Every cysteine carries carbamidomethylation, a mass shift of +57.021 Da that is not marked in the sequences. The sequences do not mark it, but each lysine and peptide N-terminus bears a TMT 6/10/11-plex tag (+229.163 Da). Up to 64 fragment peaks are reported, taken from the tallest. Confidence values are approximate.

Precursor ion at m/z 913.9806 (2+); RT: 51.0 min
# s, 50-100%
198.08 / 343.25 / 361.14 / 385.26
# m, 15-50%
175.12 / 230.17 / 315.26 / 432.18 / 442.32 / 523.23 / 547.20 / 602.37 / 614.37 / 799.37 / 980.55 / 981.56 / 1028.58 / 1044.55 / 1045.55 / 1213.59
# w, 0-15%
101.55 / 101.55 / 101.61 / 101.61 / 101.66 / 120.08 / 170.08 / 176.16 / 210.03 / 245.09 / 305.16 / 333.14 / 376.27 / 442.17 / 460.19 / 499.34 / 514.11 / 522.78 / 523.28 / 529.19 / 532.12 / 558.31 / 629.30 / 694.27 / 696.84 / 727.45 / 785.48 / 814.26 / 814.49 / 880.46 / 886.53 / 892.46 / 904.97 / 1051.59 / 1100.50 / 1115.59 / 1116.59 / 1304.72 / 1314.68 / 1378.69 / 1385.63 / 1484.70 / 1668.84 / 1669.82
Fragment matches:
| m/z | ion |
|---|---|
| 120.08 | immonium F |
| 175.12 | y(1) |
| 230.17 | whole tag |
| 305.16 | y(2)-NH3 |
| 315.26 | a(1) |
| 343.25 | b(1) |
| 442.32 | b(2) |
| 499.34 | b(3) |
| 523.23 | y(3)-NH3 |
| 614.37 | b(4) |
| 727.45 | b(5) |
| 799.37 | y(6) |
| 814.49 | b(6) |
| 904.97 | precursor-H2O²⁺ |
| 1028.58 | b(8) |
| 1100.50 | y(9) |
| 1213.59 | y(10) |
| 1385.63 | y(12) |
| 1484.70 | y(13) |
Assignment: LVGDLSVDTGTW[+31.9898]FR (prob. 90%)
Modifications: dioxidation on W12; Formula: C79[13C]4H128N19[15N]O26; Calculated monoisotopic mass: 1825.9413 Da; Intensity explained: 38%; Backbone bonds with an ion: 8 of 13; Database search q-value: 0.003; Protein: Fumarate reductase iron-sulfur subunit (DQK91_19495, A0A6P1ZFC1); Protein positions: 98-111; Organism: Oceanidesulfovibrio marinus; Neutral mass: 1825.947 Da

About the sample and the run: The sample was taken from Oceanidesulfovibrio marinus. Experimental condition: run type: fraction series; strain: CS1; material: cells. The sample was digested using trypsin. Acquired on Q Exactive Plus with HCD.